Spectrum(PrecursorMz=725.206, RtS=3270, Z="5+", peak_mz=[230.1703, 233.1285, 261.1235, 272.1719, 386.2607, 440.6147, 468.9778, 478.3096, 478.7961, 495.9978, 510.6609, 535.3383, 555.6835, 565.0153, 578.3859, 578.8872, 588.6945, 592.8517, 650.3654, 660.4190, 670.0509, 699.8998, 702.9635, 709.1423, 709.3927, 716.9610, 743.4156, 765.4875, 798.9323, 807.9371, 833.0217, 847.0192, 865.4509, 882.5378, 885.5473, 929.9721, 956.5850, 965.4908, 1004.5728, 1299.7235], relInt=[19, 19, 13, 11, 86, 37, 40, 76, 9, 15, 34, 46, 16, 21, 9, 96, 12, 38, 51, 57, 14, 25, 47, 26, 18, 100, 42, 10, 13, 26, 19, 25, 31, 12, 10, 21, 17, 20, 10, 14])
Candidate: (+229.16)-K(+229.16)K(+229.16)PDYLPYAEDESVDDLAQQK(+229.16)PR
Conf.: very high
Modifications: a TMT 6/10/11-plex tag on the N-terminus, a TMT 6/10/11-plex tag on K1, a TMT 6/10/11-plex tag on K2 and a TMT 6/10/11-plex tag on K21
Calculated mass: 3620.9862 Da
Share of listed intensity explained: 84%
Bond coverage: 16 of 22
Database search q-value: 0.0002
Precursor neutral mass: 3620.994 Da
Stretches of unproven order: K1-D4, Q19-K21, P22-R23
What each peak is:
230.1703 intact tag
233.1285 int(PY-28)
261.1235 int(PY)
272.1719 y2
386.2607 b4^3
440.6147 b5^3
478.3096 b6^3
478.7961 y6^2
510.6609 b7^3
535.3383 y7^2
565.0153 b8^3
578.8872 b4^2
588.6945 b9^3
592.8517 y8^2
650.3654 y9^2
660.4190 b5^2
670.0509 b11^3
699.8998 y10^2
716.9610 b6^2
743.4156 y11^2
765.4875 b7^2
798.9323 y12-18^2
807.9371 y12^2
847.0192 b8^2
865.4509 y13^2
882.5378 b9^2
885.5473 y5
929.9721 y14^2
956.5850 y6
965.4908 y15^2
1004.5728 b11^2
1299.7235 y9

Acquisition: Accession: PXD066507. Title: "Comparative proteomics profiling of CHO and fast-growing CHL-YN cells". The origin of the sample is Cricetulus griseus. Recorded for this sample: tmt channels: CHO-K1-IgG cells, CHL-YN-IgG cells, lung tissue (triplicates); fraction: 12. Proteolysis: trypsin. For these measurements the instrument was Orbitrap Fusion Lumos and fragmentation was done by HCD.